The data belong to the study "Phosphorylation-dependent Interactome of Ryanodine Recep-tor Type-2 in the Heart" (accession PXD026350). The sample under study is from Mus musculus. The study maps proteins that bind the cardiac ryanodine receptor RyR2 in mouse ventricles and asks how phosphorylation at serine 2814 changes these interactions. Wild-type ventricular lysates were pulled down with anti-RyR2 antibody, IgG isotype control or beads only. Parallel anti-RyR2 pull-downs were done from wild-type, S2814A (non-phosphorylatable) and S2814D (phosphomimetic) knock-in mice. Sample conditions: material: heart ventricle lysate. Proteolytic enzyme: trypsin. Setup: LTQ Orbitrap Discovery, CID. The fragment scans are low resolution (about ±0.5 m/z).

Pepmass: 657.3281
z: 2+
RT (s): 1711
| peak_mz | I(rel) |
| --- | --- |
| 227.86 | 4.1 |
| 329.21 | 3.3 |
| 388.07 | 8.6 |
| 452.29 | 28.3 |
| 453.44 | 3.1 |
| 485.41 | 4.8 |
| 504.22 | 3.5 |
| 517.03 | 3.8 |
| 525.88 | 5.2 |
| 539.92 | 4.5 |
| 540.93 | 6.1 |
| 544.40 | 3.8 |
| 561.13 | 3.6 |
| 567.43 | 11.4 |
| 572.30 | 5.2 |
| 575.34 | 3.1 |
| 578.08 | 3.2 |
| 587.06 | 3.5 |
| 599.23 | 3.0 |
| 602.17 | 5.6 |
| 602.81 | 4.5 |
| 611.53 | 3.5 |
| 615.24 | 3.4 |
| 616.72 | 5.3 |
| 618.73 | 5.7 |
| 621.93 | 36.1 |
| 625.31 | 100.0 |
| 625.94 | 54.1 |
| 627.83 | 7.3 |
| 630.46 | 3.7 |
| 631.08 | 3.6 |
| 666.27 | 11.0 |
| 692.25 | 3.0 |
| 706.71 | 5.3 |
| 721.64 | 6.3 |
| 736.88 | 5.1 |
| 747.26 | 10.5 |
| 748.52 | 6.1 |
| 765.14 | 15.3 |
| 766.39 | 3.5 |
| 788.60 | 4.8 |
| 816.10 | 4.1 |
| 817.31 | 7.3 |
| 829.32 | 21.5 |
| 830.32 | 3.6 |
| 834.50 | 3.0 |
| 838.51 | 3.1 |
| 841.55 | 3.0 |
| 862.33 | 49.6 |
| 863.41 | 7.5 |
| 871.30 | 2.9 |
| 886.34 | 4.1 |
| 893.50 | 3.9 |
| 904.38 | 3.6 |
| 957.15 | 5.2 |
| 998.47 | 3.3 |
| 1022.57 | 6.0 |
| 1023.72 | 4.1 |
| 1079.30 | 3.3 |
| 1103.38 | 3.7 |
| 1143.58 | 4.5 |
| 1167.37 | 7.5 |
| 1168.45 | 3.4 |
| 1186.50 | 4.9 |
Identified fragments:
a3 329.21
y4 452.29
y4 isotope 453.44
y5 567.43
y6 666.27
b6 747.26
y7 829.32
y7 isotope 830.32
b7 862.33
b7 isotope 863.41
b9-NH3 1079.30
y10 1143.58
b10 1167.37
b10 isotope 1168.45
Likeliest peptide: [Carbamidomethyl]-IGEKYVDM[Oxidation]SAK
Posterior probability: 0.85
Monoisotopic mass: 1312.6333 Da
Precursor mass error: +6.3 ppm
Share of listed intensity explained: 29%
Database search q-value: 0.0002
From protein: ATP synthase peripheral stalk subunit OSCP, mitochondrial (Atp5po, Q9DB20)
Measured neutral mass: 1312.642 Da